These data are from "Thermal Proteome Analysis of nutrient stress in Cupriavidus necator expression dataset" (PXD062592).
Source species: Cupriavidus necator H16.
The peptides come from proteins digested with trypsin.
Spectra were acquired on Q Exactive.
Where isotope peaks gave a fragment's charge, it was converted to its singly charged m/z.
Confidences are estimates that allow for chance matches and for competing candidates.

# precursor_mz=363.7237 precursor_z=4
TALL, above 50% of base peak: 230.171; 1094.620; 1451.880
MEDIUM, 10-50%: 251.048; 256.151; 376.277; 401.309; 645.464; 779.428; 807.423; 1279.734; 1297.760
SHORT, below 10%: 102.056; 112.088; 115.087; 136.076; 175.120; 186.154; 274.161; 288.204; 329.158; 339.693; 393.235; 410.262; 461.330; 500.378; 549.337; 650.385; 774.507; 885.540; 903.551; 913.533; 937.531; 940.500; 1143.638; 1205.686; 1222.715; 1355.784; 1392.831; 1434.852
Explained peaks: 376.277 y1+ | 645.464 y3+ | 774.507 y4+ | 903.551 y5+ | 393.235 b1+ | 549.337 b2+ | 339.693 b3++ | 807.423 b4+ | 885.540 y5-H2O+ | 650.385 a3+ | 779.428 a4+ | 1451.880 prec+ | 102.056 E immonium | 112.088 R-NH3 immonium | 136.076 Y immonium | 230.171 cleaved tag
Proposed sequence: [TMT6plex]-YREELRK[TMT6plex]
Confidence in the match: 0.99
Chemical formula: C59[13C]8H112N16[15N]2O17
Precursor error: -0.3 ppm
Backbone bonds with an ion: 5 of 6
From protein: Chaperone SurA (surA, Q0KEA9)
Species: Cupriavidus necator
Measured neutral mass: 1450.866 Da
Stretches of unproven order: L5-R6